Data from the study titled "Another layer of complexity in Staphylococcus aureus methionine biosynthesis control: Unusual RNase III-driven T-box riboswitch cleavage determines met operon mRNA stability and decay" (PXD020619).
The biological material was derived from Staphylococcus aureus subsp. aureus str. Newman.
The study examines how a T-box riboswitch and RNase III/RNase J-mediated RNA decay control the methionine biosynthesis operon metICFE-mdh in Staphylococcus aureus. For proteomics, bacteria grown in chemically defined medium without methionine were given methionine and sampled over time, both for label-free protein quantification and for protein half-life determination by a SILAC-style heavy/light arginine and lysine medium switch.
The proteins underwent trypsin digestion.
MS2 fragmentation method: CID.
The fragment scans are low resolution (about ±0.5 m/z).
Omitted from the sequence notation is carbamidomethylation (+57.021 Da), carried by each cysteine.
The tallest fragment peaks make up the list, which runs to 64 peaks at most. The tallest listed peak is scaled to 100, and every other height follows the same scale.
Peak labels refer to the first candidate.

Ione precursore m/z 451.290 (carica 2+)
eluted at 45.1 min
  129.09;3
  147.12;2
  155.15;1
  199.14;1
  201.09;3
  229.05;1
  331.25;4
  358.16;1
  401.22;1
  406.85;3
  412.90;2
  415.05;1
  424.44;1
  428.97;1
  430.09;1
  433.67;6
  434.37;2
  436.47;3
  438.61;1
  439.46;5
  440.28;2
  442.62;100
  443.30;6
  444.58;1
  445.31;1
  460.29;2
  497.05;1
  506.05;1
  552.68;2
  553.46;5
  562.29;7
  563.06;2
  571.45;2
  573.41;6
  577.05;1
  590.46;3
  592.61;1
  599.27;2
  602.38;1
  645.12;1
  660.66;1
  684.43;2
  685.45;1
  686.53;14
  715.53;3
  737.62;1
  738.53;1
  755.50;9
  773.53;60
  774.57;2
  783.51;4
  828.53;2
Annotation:
ion	m/z
y3	331.25
y4	460.29
y5	573.41
y6	686.53
y7	773.53
b5	571.45
b6	684.43
b7	755.50
y1-18	129.09
y2-17	201.09
y4-17	443.30
b5-18	553.46
prec-18^2	442.62
b6+i	685.45
y7+i	774.57
Top candidate: KSIIELAK, 0.99
PTMs: none
Theoretical neutral mass: 900.5644 Da
Matched intensity: 75%
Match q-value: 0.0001
Protein: Probable branched-chain-amino-acid aminotransferase (ilvE, P63512)
Position in protein: 262-269
Order taken from the database: none